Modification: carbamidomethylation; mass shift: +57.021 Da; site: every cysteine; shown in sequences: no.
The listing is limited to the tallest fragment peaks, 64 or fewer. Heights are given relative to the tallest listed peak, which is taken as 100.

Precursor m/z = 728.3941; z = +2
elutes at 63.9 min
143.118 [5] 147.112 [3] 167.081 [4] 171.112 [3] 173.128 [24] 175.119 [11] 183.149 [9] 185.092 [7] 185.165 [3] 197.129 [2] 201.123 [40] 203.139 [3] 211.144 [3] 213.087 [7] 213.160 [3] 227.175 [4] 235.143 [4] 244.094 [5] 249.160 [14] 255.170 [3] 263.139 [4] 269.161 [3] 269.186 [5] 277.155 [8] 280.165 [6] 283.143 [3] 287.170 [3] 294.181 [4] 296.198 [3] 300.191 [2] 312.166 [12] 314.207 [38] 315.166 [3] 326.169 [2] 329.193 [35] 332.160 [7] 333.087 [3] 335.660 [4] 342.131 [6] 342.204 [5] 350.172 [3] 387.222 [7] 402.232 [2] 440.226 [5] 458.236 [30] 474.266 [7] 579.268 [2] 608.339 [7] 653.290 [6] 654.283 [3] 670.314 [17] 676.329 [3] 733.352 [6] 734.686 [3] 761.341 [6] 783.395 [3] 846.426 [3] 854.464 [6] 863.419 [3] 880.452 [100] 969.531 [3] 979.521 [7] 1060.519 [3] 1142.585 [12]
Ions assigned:
mz,ion
175.12,y1
329.19,y3
458.24,y4
670.31,y6
335.66,y6++
783.40,y7
880.45,y8
979.52,y9
1142.59,y10
201.12,b2
314.21,b3
312.17,y3-NH3
440.23,y4-H2O
653.29,y6-NH3
863.42,y8-NH3
296.20,b3-H2O
173.13,a2
183.15,internal PL-CO
185.09,internal PD-CO
197.13,internal VP
211.14,internal PL
213.09,internal PD
227.18,internal LI
235.14,internal YV-CO
249.16,internal IY-CO
263.14,internal YV
277.16,internal IY
326.17,internal LPD
342.13,internal PDE
First choice: SLIYVPLPDEPGR, probability 99%
Modifications: none | Elemental formula: C67H106N16O20 | Calculated monoisotopic mass: 1454.7769 Da | Precursor mass error: -2.3 ppm | Intensity explained: 75% | Bond coverage: 9 of 12 | Neutral mass: 1454.774 Da | Specificity: one end was not made by the enzyme

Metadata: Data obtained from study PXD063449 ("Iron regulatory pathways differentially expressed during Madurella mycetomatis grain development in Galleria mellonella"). Taxon: Madurella mycetomatis. The sample: strain: MM55; material: mycelia; treatment: iron limitation; time: 7 days; medium: iron-deplete yeast nitrogen base with glucose and glutamine, pH 6.5; extract: SDS lysate, FASP tryptic digest. Digested with trypsin. The peptide ions were fragmented by HCD; the mass spectrometer was Q Exactive.